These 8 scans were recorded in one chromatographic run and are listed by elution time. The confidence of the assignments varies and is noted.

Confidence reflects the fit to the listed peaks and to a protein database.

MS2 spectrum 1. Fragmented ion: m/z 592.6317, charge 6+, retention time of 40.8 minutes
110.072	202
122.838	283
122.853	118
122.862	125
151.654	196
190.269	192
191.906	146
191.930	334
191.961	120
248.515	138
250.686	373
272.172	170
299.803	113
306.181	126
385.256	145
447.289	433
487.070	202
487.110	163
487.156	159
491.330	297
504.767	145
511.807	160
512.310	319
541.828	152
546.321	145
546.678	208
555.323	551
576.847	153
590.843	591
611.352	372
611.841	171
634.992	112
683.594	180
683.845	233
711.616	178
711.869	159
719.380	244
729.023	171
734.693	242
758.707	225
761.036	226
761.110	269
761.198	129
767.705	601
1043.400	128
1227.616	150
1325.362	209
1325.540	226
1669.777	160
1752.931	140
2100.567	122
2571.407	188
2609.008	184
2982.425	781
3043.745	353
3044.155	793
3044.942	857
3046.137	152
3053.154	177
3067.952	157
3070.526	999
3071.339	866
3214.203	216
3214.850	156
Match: (+304.21)-AAAPRPPGSAASGRPHDDTDS(+79.97)NRASLPELPR
Assignment confidence: long shot, 30%
Also possible: (+304.21)-AAAPRPPGSAASGRPHDDTDSNRAS(+79.97)LPELPR [long shot, 30%]; (+304.21)-AAAPRPPGSAASGRPHDDT(+79.97)DSNRASLPELPR [long shot, 20%]; (+304.21)-AAAPRPPGSAAS(+79.97)GRPHDDTDSNRASLPELPR [long shot, 10%]
Ion assignments for the leading candidate: b10++ at 590.843 | b9++ at 555.323 | b2+ at 447.289 | y5+ at 611.352 | y13-H3PO4++ at 719.380 | immonium H at 110.072 | y2+ at 272.172 | b8++ at 511.807 | y3+ at 385.256 | b9-H2O++ at 546.321 | y5++ at 306.181

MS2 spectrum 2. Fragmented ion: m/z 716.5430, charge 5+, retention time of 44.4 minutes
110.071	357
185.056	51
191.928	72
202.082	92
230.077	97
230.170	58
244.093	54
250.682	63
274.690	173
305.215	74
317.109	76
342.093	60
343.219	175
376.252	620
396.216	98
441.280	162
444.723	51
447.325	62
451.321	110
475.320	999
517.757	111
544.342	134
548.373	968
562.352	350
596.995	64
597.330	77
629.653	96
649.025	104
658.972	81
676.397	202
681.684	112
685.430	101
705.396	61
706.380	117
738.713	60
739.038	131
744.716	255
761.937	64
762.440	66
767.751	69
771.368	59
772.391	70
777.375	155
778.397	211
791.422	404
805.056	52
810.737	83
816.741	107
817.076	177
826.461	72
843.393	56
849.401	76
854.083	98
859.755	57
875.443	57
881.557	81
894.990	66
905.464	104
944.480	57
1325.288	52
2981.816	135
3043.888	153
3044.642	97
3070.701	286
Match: (+304.21)-AVSNDNEDTNGDGVHEITSRDS(+79.97)PVHPK(+304.21)
Assignment confidence: likely, 70%
Also possible: (+304.21)-AVSNDNEDTNGDGVHEITS(+79.97)RDSPVHPK(+304.21) [long shot, 20%]; (+304.21)-AVSNDNEDTNGDGVHEIT(+79.97)SRDSPVHPK(+304.21) [long shot, 10%]
Ion assignments for the leading candidate: b2+ at 475.320 | y2+ at 548.373 | b1+ at 376.252 | b5+ at 791.422 | immonium H at 110.071 | b3+ at 562.352 | b4+ at 676.397 | y3++ at 343.219 | y2++ at 274.690 | y5++ at 441.280 | b3-H2O+ at 544.342 | y17+++ at 739.038 | y15+++ at 681.684 | y1+ at 451.321 | b6+ at 905.464 | y3+ at 685.430 | int(ND) at 230.077 | y13+++ at 629.653 | int(SN) at 202.082 | y19+++ at 810.737 | y5+ at 881.557 | int(SND) at 317.109 | intact tag at 305.215 | y12-H3PO4++ at 826.461 | y13-H3PO4++ at 894.990 | y11-H3PO4++ isotope at 762.440 | y11-H3PO4++ at 761.937 | a2+ at 447.325 | y10-H3PO4++ at 705.396 | y12++ at 875.443 | int(NE) at 244.093

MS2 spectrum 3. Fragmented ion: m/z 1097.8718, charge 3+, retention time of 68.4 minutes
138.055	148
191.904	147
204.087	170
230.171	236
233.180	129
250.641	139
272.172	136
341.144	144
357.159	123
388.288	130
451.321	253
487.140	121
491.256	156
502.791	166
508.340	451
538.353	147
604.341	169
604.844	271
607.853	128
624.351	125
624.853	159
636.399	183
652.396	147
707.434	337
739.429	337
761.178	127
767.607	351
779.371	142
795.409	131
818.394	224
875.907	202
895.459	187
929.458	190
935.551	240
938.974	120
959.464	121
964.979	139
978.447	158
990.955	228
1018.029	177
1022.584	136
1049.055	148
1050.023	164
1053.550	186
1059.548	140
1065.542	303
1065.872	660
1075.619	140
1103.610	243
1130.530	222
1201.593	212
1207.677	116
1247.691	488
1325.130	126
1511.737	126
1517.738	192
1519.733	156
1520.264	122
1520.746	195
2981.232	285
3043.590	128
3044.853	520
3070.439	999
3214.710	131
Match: (+304.21)-RISSSS(+79.97)AQPC(+57.02)VEEASAPQDSLAQGK(+304.21)
Assignment confidence: long shot, 30%
Also possible: (+304.21)-RISSS(+79.97)SAQPC(+57.02)VEEASAPQDSLAQGK(+304.21) [long shot, 25%]; (+304.21)-RISS(+79.97)SSAQPC(+57.02)VEEASAPQDSLAQGK(+304.21) [long shot, 20%]; (+304.21)-RIS(+79.97)SSSAQPC(+57.02)VEEASAPQDSLAQGK(+304.21) [long shot, 15%]
Ion assignments for the leading candidate: y9+ at 1247.691 | y2+ at 508.340 | y4+ at 707.434 | y1+ at 451.321 | b8-H3PO4+ at 1103.610 | b8+ at 1201.593 | y3+ at 636.399 | y7-H2O++ at 502.791 | y9++ isotope at 624.853 | b15-H2O++ at 978.447 | int(PQD) at 341.144 | b11++ at 779.371 | y7+ at 1022.584 | y9++ at 624.351 | int(PC(+57.02)V) at 357.159

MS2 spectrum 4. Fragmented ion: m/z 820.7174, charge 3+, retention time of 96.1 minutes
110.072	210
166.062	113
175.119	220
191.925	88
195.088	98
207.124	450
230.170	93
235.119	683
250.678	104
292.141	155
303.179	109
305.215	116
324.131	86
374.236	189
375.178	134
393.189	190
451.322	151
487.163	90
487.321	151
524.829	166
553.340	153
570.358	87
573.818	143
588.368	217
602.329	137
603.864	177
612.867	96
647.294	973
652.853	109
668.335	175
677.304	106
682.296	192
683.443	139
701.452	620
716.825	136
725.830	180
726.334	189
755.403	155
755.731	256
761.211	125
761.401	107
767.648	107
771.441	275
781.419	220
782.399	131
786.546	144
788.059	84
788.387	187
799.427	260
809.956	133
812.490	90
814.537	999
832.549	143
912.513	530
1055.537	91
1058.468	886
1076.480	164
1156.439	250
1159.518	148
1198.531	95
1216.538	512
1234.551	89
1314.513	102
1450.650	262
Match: (+304.21)-S(+79.97)LTLLPHGTPSSAS(+79.97)PC(+57.02)SQR
Assignment confidence: likely, 80%
Also possible: (+304.21)-S(+79.97)LTLLPHGTPSS(+79.97)ASPC(+57.02)SQR [long shot, 10%]; (+304.21)-S(+79.97)LTLLPHGTPS(+79.97)SASPC(+57.02)SQR [long shot, 5%]
Ion assignments for the leading candidate: b5-H3PO4+ at 814.537 | y5+ at 647.294 | y10-H3PO4+ at 1058.468 | int(PH) at 235.119 | b4-H3PO4+ at 701.452 | b5+ at 912.513 | y12-H3PO4+ at 1216.538 | int(PH-CO) at 207.124 | y14-H3PO4+ at 1450.650 | b4+ at 799.427 | y10+ at 1156.439 | b4-H2O+ at 781.419 | y1+ at 175.119 | b3-H3PO4+ at 588.368 | immonium H at 110.072 | int(PHGT) at 393.189 | y14-H3PO4++ isotope at 726.334 | precursor-H3PO4+++ isotope at 788.387 | y14-H3PO4++ at 725.830 | b9-H3PO4++ at 603.864 | b3-H2O+ at 668.335 | b7-H3PO4++ at 524.829 | int(PHG) at 292.141 | b8-H3PO4++ at 553.340 | b2-H3PO4+ at 487.321 | y11-H3PO4+ at 1159.518 | b7++ at 573.818 | b8++ at 602.329 | intact tag at 305.215 | y2+ at 303.179 | b9++ at 652.853 | y13-H3PO4++ at 677.304 | y12+ at 1314.513 | int(HG) at 195.088 | precursor-H3PO4+++ at 788.059

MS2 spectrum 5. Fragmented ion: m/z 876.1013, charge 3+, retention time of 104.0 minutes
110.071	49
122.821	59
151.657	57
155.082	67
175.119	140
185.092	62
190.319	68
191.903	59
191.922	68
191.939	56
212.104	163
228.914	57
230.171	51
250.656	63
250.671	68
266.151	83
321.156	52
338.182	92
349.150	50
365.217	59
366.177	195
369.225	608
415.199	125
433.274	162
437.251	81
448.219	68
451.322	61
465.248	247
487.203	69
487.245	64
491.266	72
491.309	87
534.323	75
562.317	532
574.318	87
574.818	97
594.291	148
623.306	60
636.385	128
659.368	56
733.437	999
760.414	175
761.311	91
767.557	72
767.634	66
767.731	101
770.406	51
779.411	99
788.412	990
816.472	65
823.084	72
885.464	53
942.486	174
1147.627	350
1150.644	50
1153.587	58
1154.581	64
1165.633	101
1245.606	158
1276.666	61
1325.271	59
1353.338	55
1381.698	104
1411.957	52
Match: (+304.21)-QEPEPGPNVEPSFT(+79.97)PPAVPPR
Assignment confidence: very likely, 95%
Monoisotopic mass: 2625.2801 Da | Order not fixed by the main ion series: P7-N8, V9-E10, P11-T14, P16-V18
Ion assignments: y7+ at 733.437 | b4+ at 788.412 | y3+ at 369.225 | b2+ at 562.317 | y11-H3PO4+ at 1147.627 | int(PGPNV) at 465.248 | int(PGPN) at 366.177 | a4+ at 760.414 | b6+ at 942.486 | int(PN) at 212.104 | b1+ at 433.274 | y11+ at 1245.606 | int(PGPNVE) at 594.291 | y1+ at 175.119 | y6+ at 636.385 | b10+ at 1381.698 | y11-H3PO4++ isotope at 574.818 | y11-H3PO4++ at 574.318 | int(PPA) at 266.151 | a2+ at 534.323 | int(PG) at 155.082 | y8-H3PO4+ at 816.472 | b8+ isotope at 1154.581 | int(PS) at 185.092 | y12-H3PO4+ at 1276.666 | y11++ at 623.306 | int(PPAV) at 365.217 | b8+ at 1153.587 | b3+ at 659.368 | b5+ at 885.464 | b4-H2O+ at 770.406

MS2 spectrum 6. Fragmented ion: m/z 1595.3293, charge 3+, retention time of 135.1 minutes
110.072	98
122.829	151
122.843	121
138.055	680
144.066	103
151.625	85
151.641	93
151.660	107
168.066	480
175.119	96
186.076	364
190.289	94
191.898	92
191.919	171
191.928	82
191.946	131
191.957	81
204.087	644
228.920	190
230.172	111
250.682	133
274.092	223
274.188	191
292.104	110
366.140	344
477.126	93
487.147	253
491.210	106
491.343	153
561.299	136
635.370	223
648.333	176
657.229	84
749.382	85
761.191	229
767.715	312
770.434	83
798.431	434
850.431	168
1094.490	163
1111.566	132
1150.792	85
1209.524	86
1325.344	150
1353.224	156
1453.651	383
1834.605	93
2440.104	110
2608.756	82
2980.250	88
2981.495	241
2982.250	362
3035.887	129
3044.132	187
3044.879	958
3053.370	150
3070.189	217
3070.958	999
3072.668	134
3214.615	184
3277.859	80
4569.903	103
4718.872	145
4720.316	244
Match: (+304.21)-TQTYPTDWS(+79.97)DDESNNPFSSTDANGDSNPFDEDTTSGTEVR
Assignment confidence: toss-up, 40%
Also possible: (+304.21)-TQTYPTDWSDDESNNPFSSTDANGDS(+79.97)NPFDEDTTSGTEVR [long shot, 15%]; (+304.21)-TQTYPTDWSDDES(+79.97)NNPFSSTDANGDSNPFDEDTTSGTEVR [long shot, 10%]; (+304.21)-TQTYPTDWSDDESNNPFS(+79.97)STDANGDSNPFDEDTTSGTEVR [long shot, 10%]
Ion assignments for the leading candidate: b4+ at 798.431 | y13+ at 1453.651 | b3+ at 635.370 | y2+ at 274.188 | y6+ at 648.333 | y8+ at 850.431 | y10+ at 1094.490 | y5+ at 561.299 | b7+ at 1111.566 | y1+ at 175.119 | y11+ at 1209.524 | y7+ at 749.382 | a4+ at 770.434

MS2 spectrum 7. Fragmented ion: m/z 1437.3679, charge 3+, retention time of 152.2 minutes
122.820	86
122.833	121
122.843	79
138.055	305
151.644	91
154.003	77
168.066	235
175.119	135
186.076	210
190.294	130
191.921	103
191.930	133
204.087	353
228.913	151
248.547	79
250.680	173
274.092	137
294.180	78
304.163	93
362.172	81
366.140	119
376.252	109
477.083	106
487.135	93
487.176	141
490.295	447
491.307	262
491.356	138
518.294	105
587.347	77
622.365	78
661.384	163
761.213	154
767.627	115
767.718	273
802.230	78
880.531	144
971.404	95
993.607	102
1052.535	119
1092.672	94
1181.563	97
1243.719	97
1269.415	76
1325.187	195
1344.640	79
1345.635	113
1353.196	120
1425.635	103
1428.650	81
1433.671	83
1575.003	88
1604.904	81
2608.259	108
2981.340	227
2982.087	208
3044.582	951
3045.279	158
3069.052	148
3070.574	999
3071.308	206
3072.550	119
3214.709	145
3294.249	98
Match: (+304.21)-ANPPPVLVNTDS(+79.97)LETPTYVNGTDADYEYEEITLER
Assignment confidence: long shot, 25%
Also possible: (+304.21)-ANPPPVLVNTDSLET(+79.97)PTYVNGTDADYEYEEITLER [long shot, 20%]; (+304.21)-ANPPPVLVNT(+79.97)DSLETPTYVNGTDADYEYEEITLER [long shot, 20%]; (+304.21)-ANPPPVLVNTDSLETPTY(+79.97)VNGTDADYEYEEITLER [long shot, 10%]
Ion assignments for the leading candidate: b2+ at 490.295 | b6+ at 880.531 | y1+ at 175.119 | y8+ at 1052.535 | y10+ isotope at 1345.635 | b1+ at 376.252 | y4+ at 518.294 | b7+ at 993.607 | y9+ at 1181.563 | b8+ at 1092.672 | y2+ at 304.163 | b13-H3PO4+ at 1604.904 | y10+ at 1344.640 | b3+ at 587.347

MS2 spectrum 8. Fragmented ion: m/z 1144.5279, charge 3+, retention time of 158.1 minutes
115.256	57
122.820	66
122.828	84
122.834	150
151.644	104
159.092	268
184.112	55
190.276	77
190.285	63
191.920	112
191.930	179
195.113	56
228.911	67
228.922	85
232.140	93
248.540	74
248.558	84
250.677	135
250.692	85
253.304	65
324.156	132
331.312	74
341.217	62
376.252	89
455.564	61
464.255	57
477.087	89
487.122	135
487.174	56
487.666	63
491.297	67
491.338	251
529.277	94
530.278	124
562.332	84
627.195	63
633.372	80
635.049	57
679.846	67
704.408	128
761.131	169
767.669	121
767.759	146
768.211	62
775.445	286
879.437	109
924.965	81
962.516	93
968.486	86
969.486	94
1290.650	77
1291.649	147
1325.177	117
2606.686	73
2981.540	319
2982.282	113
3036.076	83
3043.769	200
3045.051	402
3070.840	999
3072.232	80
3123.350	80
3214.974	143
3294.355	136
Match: (+304.21)-AWAAAWEAEVPPEPAPPAAAS(+79.97)PPSS(+79.97)PAEGR
Assignment confidence: likely, 75%
Also possible: (+304.21)-AWAAAWEAEVPPEPAPPAAAS(+79.97)PPS(+79.97)SPAEGR [long shot, 15%]
Ion assignments for the leading candidate: b5+ at 775.445 | immonium W at 159.092 | b4+ at 704.408 | y9-H3PO4+ at 879.437 | y5+ at 529.277 | y2+ at 232.140 | b1+ at 376.252 | b2+ at 562.332 | b3+ at 633.372 | b9+ at 1290.650

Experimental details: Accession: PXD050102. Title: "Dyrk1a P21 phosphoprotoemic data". Organism(s): Mus musculus. Sample conditions: material: whole brain; time: postnatal day 21; extract: phosphopeptide immunoaffinity enrichment. Digestion enzyme: trypsin. Instrument used: Orbitrap Fusion. Fragmentation used: HCD.